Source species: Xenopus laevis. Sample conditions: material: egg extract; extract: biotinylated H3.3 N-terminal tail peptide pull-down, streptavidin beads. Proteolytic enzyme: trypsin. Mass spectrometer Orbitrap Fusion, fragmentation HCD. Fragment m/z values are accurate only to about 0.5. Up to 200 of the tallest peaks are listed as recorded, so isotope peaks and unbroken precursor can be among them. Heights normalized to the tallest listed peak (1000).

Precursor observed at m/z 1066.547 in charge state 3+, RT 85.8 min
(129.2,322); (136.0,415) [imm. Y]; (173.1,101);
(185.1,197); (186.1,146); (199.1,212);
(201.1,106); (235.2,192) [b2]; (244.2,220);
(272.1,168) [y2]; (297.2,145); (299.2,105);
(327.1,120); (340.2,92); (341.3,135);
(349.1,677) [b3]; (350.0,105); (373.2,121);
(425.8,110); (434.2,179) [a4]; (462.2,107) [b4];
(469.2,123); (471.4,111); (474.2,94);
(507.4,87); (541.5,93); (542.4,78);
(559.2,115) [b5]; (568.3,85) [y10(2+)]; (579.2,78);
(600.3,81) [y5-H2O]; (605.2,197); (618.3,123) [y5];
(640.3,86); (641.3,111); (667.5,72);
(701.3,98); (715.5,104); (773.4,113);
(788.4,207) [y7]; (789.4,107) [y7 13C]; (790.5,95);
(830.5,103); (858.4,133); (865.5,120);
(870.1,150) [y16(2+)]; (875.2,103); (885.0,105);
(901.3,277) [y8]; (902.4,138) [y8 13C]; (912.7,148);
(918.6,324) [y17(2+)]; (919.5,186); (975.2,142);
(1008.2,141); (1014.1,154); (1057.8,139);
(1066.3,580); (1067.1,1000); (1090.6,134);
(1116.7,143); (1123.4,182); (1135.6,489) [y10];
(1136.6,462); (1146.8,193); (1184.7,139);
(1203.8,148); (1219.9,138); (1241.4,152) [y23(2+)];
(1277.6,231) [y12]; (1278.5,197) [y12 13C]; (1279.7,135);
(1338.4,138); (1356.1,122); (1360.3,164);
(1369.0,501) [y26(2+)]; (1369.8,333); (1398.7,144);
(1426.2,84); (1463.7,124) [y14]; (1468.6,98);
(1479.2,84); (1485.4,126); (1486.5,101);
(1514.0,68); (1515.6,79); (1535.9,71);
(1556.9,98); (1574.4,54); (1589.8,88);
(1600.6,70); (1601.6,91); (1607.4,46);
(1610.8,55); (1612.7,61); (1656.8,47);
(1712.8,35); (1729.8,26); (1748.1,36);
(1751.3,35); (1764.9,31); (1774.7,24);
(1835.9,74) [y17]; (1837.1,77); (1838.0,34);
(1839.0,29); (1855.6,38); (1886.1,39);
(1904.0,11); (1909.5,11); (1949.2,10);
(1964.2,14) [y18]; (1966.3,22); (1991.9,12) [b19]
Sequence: YANLPTGGYEPAQPFQSVAAPHLGLAFQPR
Confidence: highly likely, 90%
Competing matches: none
Mods: none | Calculated monoisotopic mass: 3196.6094 Da | Explained intensity: 31% | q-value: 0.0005 | Order not shown by the fragments: Y1-A2, T6-G7, G8-A12, F15-Q16, S17-V18, P21-H22, G24-L25, A26-Q28, P29-R30